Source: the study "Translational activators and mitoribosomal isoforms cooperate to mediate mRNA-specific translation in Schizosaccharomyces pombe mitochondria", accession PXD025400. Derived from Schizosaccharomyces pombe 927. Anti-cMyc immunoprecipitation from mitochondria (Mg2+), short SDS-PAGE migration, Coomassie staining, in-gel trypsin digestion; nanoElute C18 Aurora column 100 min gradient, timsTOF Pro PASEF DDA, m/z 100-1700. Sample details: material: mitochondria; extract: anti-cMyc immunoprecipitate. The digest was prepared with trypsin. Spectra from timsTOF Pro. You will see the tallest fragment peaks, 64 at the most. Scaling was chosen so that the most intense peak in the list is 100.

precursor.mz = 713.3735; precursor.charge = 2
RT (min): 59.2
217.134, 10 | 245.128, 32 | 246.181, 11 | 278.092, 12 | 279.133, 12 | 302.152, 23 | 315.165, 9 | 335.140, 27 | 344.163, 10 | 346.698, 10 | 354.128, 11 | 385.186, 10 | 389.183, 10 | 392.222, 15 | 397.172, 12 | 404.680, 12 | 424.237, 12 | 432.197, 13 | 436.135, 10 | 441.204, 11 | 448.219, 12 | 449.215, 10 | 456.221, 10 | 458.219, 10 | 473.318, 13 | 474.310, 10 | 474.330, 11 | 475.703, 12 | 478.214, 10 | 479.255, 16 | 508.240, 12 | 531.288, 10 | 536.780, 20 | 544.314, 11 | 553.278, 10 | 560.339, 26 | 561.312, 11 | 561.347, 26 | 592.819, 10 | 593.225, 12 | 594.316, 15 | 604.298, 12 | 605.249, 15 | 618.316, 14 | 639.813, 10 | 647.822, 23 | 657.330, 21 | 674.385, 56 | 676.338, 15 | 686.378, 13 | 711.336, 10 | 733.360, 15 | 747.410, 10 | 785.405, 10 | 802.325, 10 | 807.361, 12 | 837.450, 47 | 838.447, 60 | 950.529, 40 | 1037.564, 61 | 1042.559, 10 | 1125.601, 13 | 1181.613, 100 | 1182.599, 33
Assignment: IMGSSLYNSQVVK, probability 99%
PTMs: none; Formula: C62H104N16O20S; Calculated mass: 1424.7334 Da; Intensity explained: 39%; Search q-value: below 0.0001; Taxon: Schizosaccharomyces pombe; Order not shown by the fragments: I1-M2, S9-V11, V12-K13
Peak labels: y11 1181.613 | y9 1037.564 | y6 674.385 | y7 837.450 | y8 950.529 | b2 245.128 | y5 560.339 | b3 302.152 | y12-H2O++ 647.822 | y2 246.181 | b4 389.183 | a2 217.134 | internal SQV 315.165